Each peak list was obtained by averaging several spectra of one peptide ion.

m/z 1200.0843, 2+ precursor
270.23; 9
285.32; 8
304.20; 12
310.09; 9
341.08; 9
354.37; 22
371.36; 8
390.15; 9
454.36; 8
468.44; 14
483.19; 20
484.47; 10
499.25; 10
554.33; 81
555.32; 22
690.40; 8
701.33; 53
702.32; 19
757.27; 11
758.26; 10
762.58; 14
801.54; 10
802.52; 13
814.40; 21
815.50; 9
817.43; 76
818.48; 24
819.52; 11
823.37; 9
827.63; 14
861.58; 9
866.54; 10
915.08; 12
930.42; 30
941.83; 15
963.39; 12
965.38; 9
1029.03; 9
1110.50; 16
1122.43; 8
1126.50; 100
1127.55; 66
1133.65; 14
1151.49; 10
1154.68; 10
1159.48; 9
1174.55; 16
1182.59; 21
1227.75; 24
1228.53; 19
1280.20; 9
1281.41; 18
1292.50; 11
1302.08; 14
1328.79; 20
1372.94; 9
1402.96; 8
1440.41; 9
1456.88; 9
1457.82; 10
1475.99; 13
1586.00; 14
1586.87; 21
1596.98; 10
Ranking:
1. Q[-17.0265]ELEAFIEQTTPVLPASEEER, probability 99%
Monoisotopic mass: 2398.1540 Da
Explained intensity: 56%
Protein: ATP-dependent Clp protease ATP-binding subunit ClpA (clpA, P0ABH9)
Residues: 56-76
Order taken from the database: Q1-L3, P12-V13, P15-E19, E20-R21
Annotated peaks: 304.20 = y2, 354.37 = b3, 483.19 = b4, 554.33 = b5, 555.32 = b5 13C, 701.33 = b6, 702.32 = b6 13C, 814.40 = b7, 815.50 = b7 13C, 817.43 = y7, 818.48 = y7 13C, 930.42 = y8, 1126.50 = y10, 1127.55 = y10 13C, 1154.68 = b10-18, 1227.75 = y11, 1328.79 = y12, 1456.88 = y13, 1457.82 = y13 13C, 1586.00 = y14

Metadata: The material is from Escherichia coli. Fragmentation was done with HCD. Expect fragment mass errors of up to 0.5 m/z.